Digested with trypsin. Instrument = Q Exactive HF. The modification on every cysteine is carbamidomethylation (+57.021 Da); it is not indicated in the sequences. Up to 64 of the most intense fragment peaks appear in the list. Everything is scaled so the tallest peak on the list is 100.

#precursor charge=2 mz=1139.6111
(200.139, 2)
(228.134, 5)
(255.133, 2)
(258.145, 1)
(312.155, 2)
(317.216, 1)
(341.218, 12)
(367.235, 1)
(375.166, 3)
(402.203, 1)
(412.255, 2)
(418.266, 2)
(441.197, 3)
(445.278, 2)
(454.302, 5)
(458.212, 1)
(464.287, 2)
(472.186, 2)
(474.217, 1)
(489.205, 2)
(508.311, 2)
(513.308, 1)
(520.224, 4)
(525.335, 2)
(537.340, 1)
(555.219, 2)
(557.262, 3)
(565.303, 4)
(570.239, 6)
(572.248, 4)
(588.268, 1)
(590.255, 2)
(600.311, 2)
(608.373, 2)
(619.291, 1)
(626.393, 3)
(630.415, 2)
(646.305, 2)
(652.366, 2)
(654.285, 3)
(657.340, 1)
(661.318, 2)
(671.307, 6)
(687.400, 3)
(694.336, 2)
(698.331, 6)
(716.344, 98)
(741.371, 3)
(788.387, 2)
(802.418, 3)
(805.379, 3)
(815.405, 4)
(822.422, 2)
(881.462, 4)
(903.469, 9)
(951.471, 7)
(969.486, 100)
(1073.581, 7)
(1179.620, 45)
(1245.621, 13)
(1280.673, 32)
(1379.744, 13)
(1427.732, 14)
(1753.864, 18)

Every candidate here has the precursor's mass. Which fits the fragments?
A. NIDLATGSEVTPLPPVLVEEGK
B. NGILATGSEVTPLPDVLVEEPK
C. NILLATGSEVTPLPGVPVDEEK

C, sequence NILLATGSEVTPLPGVPVDEEK. Tally of matched b and y ions: 1 for A, 0 for B and 14 for C.

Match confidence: 99%
Annotation:
- 200.139: a2
- 228.134: b2
- 258.145: y2-H2O
- 312.155: int. PVD
- 341.218: b3
- 367.235: int. LPGV
- 441.197: int. PVDE
- 454.302: b4
- 464.287: int. PLPGV
- 508.311: b5-NH3
- 520.224: y4
- 525.335: b5
- 570.239: int. PVDEE
- 608.373: b6-H2O
- 619.291: y5
- 626.393: b6
- 698.331: y6-H2O
- 716.344: y6
- 815.405: y7
- 881.462: b9-H2O
- 951.471: y9-H2O
- 969.486: y9
- 1073.581: y21-H2O++
- 1179.620: y11
- 1280.673: y12
- 1379.744: y13
- 1753.864: y17